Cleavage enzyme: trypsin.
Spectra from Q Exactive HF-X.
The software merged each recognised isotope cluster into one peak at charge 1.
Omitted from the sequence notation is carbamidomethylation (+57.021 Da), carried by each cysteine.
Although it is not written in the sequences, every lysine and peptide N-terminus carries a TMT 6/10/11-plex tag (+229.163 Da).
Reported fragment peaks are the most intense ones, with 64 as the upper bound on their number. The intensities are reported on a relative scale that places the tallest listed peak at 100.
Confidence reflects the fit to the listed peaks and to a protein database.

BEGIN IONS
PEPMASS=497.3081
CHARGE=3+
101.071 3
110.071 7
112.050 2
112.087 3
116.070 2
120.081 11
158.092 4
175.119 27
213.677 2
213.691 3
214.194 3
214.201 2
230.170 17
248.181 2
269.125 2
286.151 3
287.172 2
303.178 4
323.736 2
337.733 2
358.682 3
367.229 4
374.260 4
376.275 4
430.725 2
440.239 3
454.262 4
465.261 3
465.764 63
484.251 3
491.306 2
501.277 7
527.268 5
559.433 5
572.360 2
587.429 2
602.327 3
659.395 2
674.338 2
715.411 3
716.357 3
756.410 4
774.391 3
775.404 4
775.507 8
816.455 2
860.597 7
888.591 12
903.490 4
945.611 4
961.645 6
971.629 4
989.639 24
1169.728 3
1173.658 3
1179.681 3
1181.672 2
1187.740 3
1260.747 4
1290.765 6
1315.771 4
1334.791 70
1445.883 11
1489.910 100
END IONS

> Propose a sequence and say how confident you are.
1. KSTLTPTQR | 99%

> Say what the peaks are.
- y1, 175.119
- y2, 303.178
- y4, 501.277
- y5, 602.327
- y6, 715.411
- y7, 816.455
- y8, 903.490
- b1, 587.429
- b2 2+, 337.733
- b3, 775.507
- b4, 888.591
- b5, 989.639
- b7, 1187.740
- y1-NH3, 158.092
- y2-NH3, 286.151
- y4-NH3, 484.251
- b5-H2O, 971.629
- b7-H2O, 1169.728
- a1, 559.433
- a4, 860.597
- a5, 961.645
- parent-H2O 3+, 491.306
- parent, 1489.910
- imm. Q, 101.071
- imm. R-NH3, 112.087
- whole tag, 230.170

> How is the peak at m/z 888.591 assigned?
Ion b4 is the peak at m/z 888.591: the first 4 residues (KSTL), charge 1+.

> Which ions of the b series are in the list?
b1, b2, b3, b4, b5 and b7.

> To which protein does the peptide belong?
Nuclear receptor corepressor 1 (NCOR1, O75376), residues 1518 to 1526.

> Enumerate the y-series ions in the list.
y1, y2, y4, y5, y6, y7 and y8.